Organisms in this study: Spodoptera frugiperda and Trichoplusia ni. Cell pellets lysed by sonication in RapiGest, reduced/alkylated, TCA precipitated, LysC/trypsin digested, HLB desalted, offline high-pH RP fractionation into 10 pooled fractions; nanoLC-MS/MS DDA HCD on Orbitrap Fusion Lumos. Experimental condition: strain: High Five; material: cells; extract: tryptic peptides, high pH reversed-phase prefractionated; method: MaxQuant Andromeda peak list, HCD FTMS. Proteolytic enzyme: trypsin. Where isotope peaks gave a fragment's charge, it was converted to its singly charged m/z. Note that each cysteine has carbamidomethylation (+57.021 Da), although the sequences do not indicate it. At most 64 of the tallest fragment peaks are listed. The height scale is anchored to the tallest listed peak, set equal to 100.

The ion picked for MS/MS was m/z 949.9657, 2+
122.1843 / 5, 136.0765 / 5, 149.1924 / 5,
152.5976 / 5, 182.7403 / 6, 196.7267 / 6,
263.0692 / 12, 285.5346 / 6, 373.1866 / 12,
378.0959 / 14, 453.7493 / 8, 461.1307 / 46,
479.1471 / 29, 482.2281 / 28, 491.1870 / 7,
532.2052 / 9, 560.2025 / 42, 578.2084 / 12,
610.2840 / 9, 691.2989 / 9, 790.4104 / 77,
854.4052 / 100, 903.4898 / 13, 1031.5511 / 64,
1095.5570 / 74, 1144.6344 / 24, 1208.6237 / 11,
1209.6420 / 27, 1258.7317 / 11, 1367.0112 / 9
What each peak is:
  854.41 y7
  790.41 y7-CH4SO
  1095.56 y10
  1031.55 y10-CH4SO
  461.13 b4-H2O
  560.20 b5-H2O
  479.15 b4
  482.23 y4
  1144.63 y11-CH4SO
  378.10 b3
  903.49 y8-CH4SO
  263.07 b2
  578.21 b5
  373.19 int(PFQ)
  1208.62 y11
  610.28 y5
  691.30 b6
Best hit: M(+15.99)DDTVILGALPFQSM(+15.99)TK
Estimated confidence: secure, 99%
Precursor error: +0.2 ppm
Explained intensity: 84%
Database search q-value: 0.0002
From protein: Phosphatidylglycerophosphatase and protein-tyrosine phosphatase 1 (LOC113504790, A0A7E5WQW4)
Residues: 33-49
Order not shown by the fragments: M1-D2, G8-L10, P11-F12, S14-K17